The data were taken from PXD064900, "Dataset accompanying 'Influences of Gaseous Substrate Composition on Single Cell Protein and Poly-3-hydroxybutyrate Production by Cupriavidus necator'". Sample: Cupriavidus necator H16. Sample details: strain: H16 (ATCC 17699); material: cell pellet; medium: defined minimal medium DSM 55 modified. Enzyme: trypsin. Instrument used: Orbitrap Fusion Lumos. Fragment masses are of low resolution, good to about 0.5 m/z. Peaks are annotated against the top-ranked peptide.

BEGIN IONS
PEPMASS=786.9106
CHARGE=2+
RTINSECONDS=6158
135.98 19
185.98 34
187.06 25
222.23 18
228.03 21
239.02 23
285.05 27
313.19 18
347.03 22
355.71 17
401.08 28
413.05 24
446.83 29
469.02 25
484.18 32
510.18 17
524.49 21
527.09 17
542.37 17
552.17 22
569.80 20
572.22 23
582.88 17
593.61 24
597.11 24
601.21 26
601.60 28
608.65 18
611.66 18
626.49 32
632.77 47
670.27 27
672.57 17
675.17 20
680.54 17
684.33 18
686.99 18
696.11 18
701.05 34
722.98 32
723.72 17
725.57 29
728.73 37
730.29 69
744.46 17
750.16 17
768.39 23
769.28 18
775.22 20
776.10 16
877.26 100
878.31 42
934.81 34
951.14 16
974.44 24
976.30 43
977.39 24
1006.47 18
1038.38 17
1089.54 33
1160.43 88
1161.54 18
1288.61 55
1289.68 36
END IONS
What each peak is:
| m/z | ion |
|---|---|
| 730.29 | y7+ |
| 877.26 | y8+ |
| 976.30 | y9+ |
| 1089.54 | y10+ |
| 1160.43 | y11+ |
| 1288.61 | y12+ |
| 185.98 | b2+ |
| 285.05 | b3+ |
| 413.05 | b4+ |
| 484.18 | b5+ |
| 597.11 | b6+ |
| 228.03 | y2-H2O+ |
| 878.31 | y8+ iso1 |
| 977.39 | y9+ iso1 |
| 1161.54 | y11+ iso1 |
| 1289.68 | y12+ iso1 |
Candidate peptides:
- NAVQALVFGENSPAR [0.99]
PTMs: none
Formula: C68H109N21O22
Theoretical neutral mass: 1571.8056 Da
Share of listed intensity explained: 38%
Backbone bonds with an ion: 7 of 14
From protein: Aspartate/tyrosine/aromatic aminotransferase (tyrB2, Q0K2A2)
Neutral mass: 1571.807 Da